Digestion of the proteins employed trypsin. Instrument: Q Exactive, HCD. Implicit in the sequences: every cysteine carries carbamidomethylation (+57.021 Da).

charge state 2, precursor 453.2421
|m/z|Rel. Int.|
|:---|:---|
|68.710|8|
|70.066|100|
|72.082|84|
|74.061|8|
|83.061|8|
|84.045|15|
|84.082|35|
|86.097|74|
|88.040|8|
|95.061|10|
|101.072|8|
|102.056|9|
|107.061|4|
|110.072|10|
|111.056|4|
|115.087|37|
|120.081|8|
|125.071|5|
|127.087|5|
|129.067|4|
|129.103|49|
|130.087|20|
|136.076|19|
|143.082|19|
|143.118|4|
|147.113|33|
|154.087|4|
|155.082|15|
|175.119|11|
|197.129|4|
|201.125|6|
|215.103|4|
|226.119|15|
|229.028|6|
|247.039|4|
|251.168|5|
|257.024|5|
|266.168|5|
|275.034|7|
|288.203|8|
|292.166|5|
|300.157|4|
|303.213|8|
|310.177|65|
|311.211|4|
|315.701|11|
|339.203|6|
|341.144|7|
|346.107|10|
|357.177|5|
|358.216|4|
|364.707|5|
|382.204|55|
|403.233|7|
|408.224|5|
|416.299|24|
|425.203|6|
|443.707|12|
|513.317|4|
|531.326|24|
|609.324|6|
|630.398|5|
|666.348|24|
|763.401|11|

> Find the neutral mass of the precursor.
904.470 Da; that is (m/z − 1.00728) times 2.

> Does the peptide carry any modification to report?
The answer is no.

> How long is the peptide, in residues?
Peptide length = 9 residues.

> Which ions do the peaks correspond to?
{"y1": 147.113, "y2": 310.177, "y3": 425.203, "y5": 609.324, "y6": 666.348, "y7": 763.401, "y7^2": 382.204, "b2": 143.082, "y1-H2O": 129.103, "y1-NH3": 130.087, "y2-H2O": 292.166, "b2-H2O": 125.071, "a2": 115.087, "int(GA-CO)": 101.072, "int(PG-CO)": 127.087, "int(GA)": 129.067, "int(PG)": 155.082, "int(APG)": 226.119, "int(ALD)": 300.157, "int(PGAL)": 339.203, "int(GALD)": 357.177, "imm(P)": 70.066, "imm(K-NH3)": 84.082, "imm(L/I)": 86.097, "imm(D)": 88.040, "imm(Y)": 136.076}

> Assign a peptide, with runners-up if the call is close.
AAPGALDYK
Confidence: 0.99

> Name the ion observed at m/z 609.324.
m/z 609.324 is labelled y5, which refers to the last 5 residues (ALDYK), charge 1+.